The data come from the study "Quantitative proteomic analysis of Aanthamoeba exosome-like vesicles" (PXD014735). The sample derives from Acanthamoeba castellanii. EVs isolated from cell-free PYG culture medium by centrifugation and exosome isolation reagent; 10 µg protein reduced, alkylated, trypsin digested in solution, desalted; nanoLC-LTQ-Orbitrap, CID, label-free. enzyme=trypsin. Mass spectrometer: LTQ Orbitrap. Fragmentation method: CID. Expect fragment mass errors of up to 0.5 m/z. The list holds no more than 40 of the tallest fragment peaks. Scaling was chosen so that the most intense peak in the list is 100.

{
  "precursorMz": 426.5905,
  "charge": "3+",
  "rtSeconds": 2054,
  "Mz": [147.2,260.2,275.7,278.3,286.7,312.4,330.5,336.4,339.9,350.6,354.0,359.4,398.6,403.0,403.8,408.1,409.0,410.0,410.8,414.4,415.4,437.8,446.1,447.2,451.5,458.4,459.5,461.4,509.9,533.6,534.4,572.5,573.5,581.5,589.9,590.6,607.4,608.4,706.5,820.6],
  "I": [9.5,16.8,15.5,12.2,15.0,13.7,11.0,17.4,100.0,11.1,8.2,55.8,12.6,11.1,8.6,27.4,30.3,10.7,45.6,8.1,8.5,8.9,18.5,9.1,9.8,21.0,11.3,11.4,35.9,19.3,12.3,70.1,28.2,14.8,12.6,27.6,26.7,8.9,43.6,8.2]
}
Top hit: VLHEAGVNVVLK
How sure: near certain
PTMs: none
Backbone bonds with an ion: 9 of 11
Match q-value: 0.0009
From protein: Amidohydrolase domain containing protein (ACA1_165810, L8HGR3)
Neutral mass: 1276.750 Da
Residues the ladder does not order: H3-A5
Ions assigned:
y1	147.2
y2	260.2
y3	359.4
y4	458.4
y5	572.5
y6^2	336.4
y10^2	533.6
y11^2	589.9
b5^2	275.7
b6	607.4
b7	706.5
b7^2	354.0
b8	820.6
b8^2	410.8
b10^2	509.9
y5 M+1	573.5
b6 M+1	608.4